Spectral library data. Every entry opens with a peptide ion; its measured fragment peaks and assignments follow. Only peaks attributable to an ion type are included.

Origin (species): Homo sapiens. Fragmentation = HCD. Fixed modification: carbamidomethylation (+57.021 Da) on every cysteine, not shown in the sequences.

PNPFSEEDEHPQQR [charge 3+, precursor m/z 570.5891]
175.118 | 1 <y1>
184.108 | 8 <a2>
212.103 | 40 <b2>
333.179 | 2 <y5^2>
397.699 | 6 <y6^2>
500.223 | 14 <y12^3>
528.292 | 16 <y4>
538.240 | 5 <y13^3>
564.916 | 2 <parent-NH3^3>
584.251 | 2 <y9^2>
627.772 | 15 <y10^2>
701.310 | 8 <y11^2>
741.326 | 5 <y12-NH3^2>
749.832 | 100 <y12^2>
806.851 | 7 <y13^2>
916.371 | 1 <b8>
ID confidence: near certain, 99%

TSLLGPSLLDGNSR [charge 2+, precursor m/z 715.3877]
171.077 | 2 <b2-H2O>
175.120 | 3 <y1>
189.088 | 11 <b2>
199.181 | 4 <LL-CO internal>
201.124 | 3 <SL internal>
227.177 | 2 <LL internal>
284.162 | 50 <b3-H2O>
302.172 | 25 <b3>
387.260 | 2 <a4>
415.256 | 4 <b4>
433.216 | 18 <y4>
454.270 | 3 <b5-H2O>
479.753 | 17 <y9^2>
508.263 | 4 <y10^2>
548.244 | 12 <y5>
564.805 | 3 <y11^2>
661.328 | 17 <y6>
774.412 | 7 <y7>
861.438 | 10 <y8>
958.498 | 66 <y9>
1015.521 | 100 <y10>
1128.613 | 29 <y11>
ID confidence: near certain, 99%